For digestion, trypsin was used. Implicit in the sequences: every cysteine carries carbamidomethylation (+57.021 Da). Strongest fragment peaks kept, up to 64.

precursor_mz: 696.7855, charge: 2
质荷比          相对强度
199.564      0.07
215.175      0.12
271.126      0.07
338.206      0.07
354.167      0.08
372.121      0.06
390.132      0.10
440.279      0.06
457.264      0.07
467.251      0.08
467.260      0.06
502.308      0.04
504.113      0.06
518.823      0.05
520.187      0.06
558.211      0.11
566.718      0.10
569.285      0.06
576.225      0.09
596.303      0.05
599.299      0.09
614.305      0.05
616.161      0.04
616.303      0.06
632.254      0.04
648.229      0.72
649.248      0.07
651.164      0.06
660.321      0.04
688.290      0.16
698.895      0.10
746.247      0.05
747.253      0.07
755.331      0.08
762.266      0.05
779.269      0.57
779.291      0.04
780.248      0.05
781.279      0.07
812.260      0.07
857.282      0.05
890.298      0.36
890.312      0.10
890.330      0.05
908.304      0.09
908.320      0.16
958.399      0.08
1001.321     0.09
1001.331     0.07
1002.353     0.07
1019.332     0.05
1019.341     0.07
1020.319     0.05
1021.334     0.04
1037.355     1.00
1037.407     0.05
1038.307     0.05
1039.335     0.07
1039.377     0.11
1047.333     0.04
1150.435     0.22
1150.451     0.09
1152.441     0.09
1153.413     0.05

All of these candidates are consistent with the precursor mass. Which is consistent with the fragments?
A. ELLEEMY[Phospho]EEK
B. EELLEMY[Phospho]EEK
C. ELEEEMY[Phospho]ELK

(A)
b and y ions that find a matching peak: 8 for A, 6 for B and 2 for C.

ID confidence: firm, 99%
Fragment annotation:
y7: 1037.355
y4: 648.229
y5: 779.269
y6-H2O: 890.298
y8: 1150.435
y8-H2O²⁺: 566.718
y5²⁺: 390.132
y6: 908.304
b4-H2O: 467.251
b3-H2O: 338.206
y7-H2O: 1019.341
b5-H2O: 596.303
b5: 614.305
y7-NH3: 1020.319
y9²⁺: 632.254